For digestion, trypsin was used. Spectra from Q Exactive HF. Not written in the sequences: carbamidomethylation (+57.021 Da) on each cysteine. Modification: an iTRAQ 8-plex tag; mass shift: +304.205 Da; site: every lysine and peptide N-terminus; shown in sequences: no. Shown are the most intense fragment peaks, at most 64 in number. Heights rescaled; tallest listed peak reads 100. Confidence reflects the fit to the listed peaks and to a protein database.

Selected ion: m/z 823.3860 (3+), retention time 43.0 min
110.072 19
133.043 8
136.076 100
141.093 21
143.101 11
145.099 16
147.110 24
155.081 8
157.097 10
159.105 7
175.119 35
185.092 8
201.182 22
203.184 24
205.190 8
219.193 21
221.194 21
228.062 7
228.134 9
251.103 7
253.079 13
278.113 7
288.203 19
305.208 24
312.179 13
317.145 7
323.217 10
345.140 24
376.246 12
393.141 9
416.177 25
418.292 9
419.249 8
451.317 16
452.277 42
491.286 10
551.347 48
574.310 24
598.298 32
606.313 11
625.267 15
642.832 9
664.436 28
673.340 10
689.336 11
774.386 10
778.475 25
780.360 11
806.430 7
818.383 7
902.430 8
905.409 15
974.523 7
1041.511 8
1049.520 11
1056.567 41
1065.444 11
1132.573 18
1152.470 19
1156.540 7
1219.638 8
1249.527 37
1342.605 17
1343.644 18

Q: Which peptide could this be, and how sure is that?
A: FVINYDYPSCSEDYVHR (prob. 99%)

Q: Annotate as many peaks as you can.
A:
110.072	H immonium
133.043	C(cam) immonium
136.076	Y immonium
157.097	int. PS-CO
175.119	y1
185.092	int. PS
228.134	int. IN
278.113	int. NY
312.179	y2
393.141	int. NYD
452.277	b1
551.347	b2
574.310	y4
625.267	y10++
664.436	b3
689.336	y5
778.475	b4
818.383	y6
905.409	y7
1056.567	b6
1065.444	y8
1152.470	y9
1219.638	b7
1249.527	y10

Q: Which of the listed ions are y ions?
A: y1, y2, y4, y5, y6, y7, y8, y9 and y10.

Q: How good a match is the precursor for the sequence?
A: -2.4 ppm, based on a calculated m/z of 823.3880.

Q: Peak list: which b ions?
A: b1, b2, b3, b4, b6 and b7.

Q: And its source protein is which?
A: RNA helicase (C7M84_012275, A0A3R7M0D8), residues 136 to 152.